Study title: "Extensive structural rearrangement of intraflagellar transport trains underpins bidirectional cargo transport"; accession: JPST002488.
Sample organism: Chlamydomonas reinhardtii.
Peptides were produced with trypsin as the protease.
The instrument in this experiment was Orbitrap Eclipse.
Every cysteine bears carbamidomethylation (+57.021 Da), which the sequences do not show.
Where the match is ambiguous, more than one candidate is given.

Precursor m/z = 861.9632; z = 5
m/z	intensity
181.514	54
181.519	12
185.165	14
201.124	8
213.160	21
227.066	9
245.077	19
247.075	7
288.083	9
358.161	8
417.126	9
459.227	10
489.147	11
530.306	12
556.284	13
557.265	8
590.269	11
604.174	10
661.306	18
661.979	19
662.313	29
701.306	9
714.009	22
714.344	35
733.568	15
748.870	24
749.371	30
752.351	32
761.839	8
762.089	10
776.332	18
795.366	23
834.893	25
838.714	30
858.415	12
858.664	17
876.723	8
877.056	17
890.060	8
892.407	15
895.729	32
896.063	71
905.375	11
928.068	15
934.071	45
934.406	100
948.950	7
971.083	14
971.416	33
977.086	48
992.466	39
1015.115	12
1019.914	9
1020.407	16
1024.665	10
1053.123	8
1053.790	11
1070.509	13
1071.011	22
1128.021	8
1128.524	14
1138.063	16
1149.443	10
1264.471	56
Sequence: IVMDMADEDEDLEDGDEEDGVSLDGDGGRDNKSHDLQNR
Confidence in the match: secure
Chemical formula: C169H265N51O77S2; Matched intensity: 76%; Bond coverage: 23 of 38; Protein's organism: Chlamydomonas reinhardtii; Measured neutral mass: 4304.780 Da; Order taken from the database: I1-V2, M3-D4, D16-E17, G20-V21, G25-D26, G27-D30, N31-D35, L36-R39
Annotation:
181.514	54	none
181.519	12	none
185.165	14	a2
201.124	8	internal SL
213.160	21	b2
227.066	9	internal DE-H2O
245.077	19	internal DE
247.075	7	internal MD
288.083	9	internal DGD
358.161	8	internal EDL
417.126	9	internal EDGD
459.227	10	b4
489.147	11	internal DEDE
530.306	12	y4
556.284	13	y9²⁺
557.265	8	none
590.269	11	b5
604.174	10	none
661.306	18	b6
661.979	19	y18³⁺
662.313	29	y18³⁺ isotope
701.306	9	none
714.009	22	y20³⁺
714.344	35	y20³⁺ isotope
733.568	15	none
748.870	24	y13²⁺
749.371	30	y13²⁺ isotope
752.351	32	y21³⁺
761.839	8	none
762.089	10	none
776.332	18	b7
795.366	23	y22³⁺
834.893	25	y15²⁺
838.714	30	none
858.415	12	none
858.664	17	none
876.723	8	y24³⁺
877.056	17	y24³⁺ isotope
890.060	8	none
892.407	15	y16²⁺
895.729	32	y25³⁺
896.063	71	y25³⁺ isotope
905.375	11	b8
928.068	15	none
934.071	45	y26³⁺
934.406	100	y26³⁺ isotope
948.950	7	y17²⁺
971.083	14	none
971.416	33	none
977.086	48	y27³⁺
992.466	39	y18²⁺
1015.115	12	none
1019.914	9	none
1020.407	16	b9
1024.665	10	none
1053.123	8	y29³⁺
1053.790	11	none
1070.509	13	y20²⁺
1071.011	22	y20²⁺ isotope
1128.021	8	y21²⁺
1128.524	14	y21²⁺ isotope
1138.063	16	none
1149.443	10	b10
1264.471	56	b11